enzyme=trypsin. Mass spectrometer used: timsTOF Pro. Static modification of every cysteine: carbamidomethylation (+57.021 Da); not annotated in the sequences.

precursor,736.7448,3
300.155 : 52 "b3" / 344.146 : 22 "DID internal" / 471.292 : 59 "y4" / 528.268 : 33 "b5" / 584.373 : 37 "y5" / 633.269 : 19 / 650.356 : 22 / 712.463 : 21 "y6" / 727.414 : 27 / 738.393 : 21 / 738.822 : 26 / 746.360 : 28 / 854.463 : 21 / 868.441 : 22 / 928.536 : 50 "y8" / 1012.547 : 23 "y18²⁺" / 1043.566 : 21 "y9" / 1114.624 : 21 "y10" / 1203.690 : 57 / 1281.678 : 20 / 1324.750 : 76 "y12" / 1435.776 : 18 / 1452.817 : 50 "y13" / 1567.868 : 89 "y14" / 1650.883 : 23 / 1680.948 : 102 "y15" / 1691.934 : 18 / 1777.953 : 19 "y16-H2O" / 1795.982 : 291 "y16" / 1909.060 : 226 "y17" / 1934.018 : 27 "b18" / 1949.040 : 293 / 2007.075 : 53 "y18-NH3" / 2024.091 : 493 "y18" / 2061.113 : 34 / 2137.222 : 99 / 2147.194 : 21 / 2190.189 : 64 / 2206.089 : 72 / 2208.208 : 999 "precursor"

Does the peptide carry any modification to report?
Negative.

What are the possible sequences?
ALDIDLDKPLADSEKLPVQK
ID confidence: 99%

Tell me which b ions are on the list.
b3, b5 and b18.

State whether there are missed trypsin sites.
1 found, after K15.

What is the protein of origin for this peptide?
AP-3 complex subunit delta-1 (Ap3d1, O54774), residues 797 to 816.